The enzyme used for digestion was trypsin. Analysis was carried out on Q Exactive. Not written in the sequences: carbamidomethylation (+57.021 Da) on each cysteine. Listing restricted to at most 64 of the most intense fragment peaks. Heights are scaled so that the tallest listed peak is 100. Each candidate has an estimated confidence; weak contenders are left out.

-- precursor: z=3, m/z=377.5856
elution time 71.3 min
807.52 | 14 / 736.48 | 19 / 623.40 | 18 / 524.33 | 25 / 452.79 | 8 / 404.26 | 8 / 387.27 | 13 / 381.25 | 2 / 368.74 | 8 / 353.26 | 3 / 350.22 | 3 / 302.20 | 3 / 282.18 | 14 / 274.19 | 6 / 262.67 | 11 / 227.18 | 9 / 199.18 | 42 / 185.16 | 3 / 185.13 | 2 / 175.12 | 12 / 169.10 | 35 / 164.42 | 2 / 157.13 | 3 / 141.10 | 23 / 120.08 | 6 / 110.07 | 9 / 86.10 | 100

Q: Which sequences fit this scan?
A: LLPALVHLVR (99%)

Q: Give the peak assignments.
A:
86.10,Imm-L/I
199.18,a2
169.10,PA internal
524.33,y4
141.10,PA-CO internal
736.48,y6
623.40,y5
282.18,LPA internal
807.52,y7
387.27,y3
175.12,y1
262.67,y4^2
110.07,Imm-H
227.18,b2
368.74,y6^2
452.79,y8^2
404.26,y7^2
274.19,y2
157.13,AL-CO internal
302.20,y8^3
350.22,LVH internal
381.25,PALV internal
185.13,AL internal